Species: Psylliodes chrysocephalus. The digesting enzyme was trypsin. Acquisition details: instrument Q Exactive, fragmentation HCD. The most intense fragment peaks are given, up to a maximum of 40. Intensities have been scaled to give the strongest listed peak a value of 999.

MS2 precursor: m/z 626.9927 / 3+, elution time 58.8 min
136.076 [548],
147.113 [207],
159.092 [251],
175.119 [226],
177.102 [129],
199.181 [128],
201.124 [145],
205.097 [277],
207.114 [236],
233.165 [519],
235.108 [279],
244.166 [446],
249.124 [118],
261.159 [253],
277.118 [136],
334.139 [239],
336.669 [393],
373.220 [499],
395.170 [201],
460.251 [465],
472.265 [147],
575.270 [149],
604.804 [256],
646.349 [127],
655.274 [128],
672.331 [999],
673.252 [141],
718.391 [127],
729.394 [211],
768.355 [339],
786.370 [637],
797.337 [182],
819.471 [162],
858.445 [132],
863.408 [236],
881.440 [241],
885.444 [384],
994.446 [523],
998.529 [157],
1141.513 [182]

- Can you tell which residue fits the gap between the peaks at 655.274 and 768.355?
  Difference 113.081, in line with leucine or isoleucine (L/I) (residue mass 113.084).

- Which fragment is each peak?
  175.119	y1 +R
460.251	y4 +TSP
672.331	y6 +PD
336.669	y6^2+
786.370	y7 +N
885.444	y8 +V
998.529	y9 +I
858.445	y16^2+
235.108	b2 +YA
655.274	b6
768.355	b7 +I
881.440	b8 +I
207.114	a2
136.076	Imm-Y

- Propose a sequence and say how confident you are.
  YAAEYGIIIVNPDTSPR (secure)

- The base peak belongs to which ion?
  That peak, m/z 672.331, is y6: the last 6 residues (PDTSPR), charge 1+.

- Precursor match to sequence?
  The mass error is +2.1 ppm, as the calculated m/z is 626.9914.

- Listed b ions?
  b2, b6, b7 and b8.

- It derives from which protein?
  S-formylglutathione hydrolase (PSYICH_LOCUS8679, A0A9P0D085), residues 71 to 87.